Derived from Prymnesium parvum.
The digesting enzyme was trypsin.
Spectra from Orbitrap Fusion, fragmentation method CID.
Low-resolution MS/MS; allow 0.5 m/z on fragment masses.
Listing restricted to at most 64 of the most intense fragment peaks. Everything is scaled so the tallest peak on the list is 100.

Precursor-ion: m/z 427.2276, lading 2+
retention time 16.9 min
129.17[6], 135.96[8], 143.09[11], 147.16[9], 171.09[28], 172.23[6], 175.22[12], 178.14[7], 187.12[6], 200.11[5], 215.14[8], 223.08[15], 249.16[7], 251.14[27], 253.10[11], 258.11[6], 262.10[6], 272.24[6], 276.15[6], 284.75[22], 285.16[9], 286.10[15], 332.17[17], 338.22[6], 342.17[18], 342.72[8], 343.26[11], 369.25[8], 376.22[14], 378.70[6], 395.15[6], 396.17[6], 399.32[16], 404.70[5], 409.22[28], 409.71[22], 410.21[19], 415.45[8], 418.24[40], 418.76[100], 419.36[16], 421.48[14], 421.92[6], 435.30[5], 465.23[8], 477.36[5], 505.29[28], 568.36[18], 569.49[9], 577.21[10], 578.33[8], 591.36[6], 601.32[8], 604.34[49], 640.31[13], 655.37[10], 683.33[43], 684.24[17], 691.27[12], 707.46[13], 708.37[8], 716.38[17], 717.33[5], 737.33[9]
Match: LGNGHVEK
Est. probability: 85%
Next best: nothing close
Formula: C36H60N12O12 | Theoretical neutral mass: 852.4454 Da | Mass error: -5.5 ppm | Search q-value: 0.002 | Protein: Fibrous sheath-interacting protein 1 (AB1Y20_023229, A0AB34JDA4) | Residues the ladder does not order: L1-G2, H5-V6
Fragment annotation: 129.17 y1-H2O | 143.09 a2 | 147.16 y1 | 171.09 b2 | 258.11 y2-H2O | 276.15 y2 | 285.16 b3 | 342.17 b4 | 418.24 precursor-H2O 2+ | 683.33 y6 | 684.24 y6 isotope | 707.46 b7